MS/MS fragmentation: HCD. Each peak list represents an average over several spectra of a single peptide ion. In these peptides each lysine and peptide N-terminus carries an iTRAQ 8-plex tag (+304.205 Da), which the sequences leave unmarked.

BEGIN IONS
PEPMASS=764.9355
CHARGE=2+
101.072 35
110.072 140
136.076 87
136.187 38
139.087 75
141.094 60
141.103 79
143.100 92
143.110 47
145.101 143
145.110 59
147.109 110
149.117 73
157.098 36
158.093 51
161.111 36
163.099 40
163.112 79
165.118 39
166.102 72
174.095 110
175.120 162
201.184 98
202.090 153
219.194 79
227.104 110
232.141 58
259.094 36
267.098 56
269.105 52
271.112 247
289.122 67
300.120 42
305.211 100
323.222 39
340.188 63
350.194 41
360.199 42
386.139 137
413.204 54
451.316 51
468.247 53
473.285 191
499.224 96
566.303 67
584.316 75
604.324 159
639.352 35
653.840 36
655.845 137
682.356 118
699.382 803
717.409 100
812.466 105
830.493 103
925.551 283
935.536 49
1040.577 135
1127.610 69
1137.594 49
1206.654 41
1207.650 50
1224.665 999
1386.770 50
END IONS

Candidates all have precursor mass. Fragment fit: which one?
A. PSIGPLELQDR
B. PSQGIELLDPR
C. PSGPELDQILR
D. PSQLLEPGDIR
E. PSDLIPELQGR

PSDLIPELQGR, candidate E. b and y ions matched: 3 for A, 3 for B, 3 for C, 3 for D and 13 for E.

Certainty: 0.99
Matched peaks: 175.12 [y1], 232.14 [y2], 360.20 [y3], 473.29 [y4], 699.38 [y6], 350.19 [y6++], 812.47 [y7], 925.55 [y8], 1040.58 [y9], 1127.61 [y10], 604.32 [b3], 717.41 [b4], 830.49 [b5], 158.09 [y1-NH3], 584.32 [y5-H2O], 682.36 [y6-NH3], 340.19 [internal-IPE], 468.25 [internal-PELQ], 101.07 [imm(Q)], 305.21 [tag ion]